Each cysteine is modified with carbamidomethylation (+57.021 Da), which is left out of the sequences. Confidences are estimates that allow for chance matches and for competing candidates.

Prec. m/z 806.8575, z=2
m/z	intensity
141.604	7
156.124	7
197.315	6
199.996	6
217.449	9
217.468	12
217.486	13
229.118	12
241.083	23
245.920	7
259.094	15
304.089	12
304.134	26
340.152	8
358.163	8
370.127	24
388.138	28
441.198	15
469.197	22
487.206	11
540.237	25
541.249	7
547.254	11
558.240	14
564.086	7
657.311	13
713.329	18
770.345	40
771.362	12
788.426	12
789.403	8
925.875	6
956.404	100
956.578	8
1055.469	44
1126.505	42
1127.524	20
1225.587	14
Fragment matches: 956.40 y10+ | 1055.47 y11+ | 1126.51 y12+ | 770.35 y8+ | 388.14 b3+ | 540.24 b5-H2O+ | 370.13 b3-H2O+ | 241.08 b2-H2O+ | 469.20 b4-H2O+ | 713.33 y7+ | 441.20 y9-H2O++ | 259.09 b2+ | 558.24 b5+ | 1225.59 y13+ | 657.31 b6+ | 229.12 internal-EV | 487.21 b4+ | 358.16 internal-EEV | 340.15 internal-EEV-H2O
Putative peptide: EEEVAVGEGPGPRGDD
Conf.: 0.90
PTMs: none; Calculated monoisotopic mass: 1611.7013 Da; Share of listed intensity explained: 71%; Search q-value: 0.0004; Observed mass: 1611.700 Da; Termini: one end was not made by the enzyme

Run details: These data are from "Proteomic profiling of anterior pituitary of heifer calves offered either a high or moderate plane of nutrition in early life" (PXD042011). The material is from Bos taurus. The sample: material: anterior pituitary; time: 21 weeks of age. The protein sample was treated with trypsin for digestion. MS/MS on Q Exactive HF, fragmentation by HCD.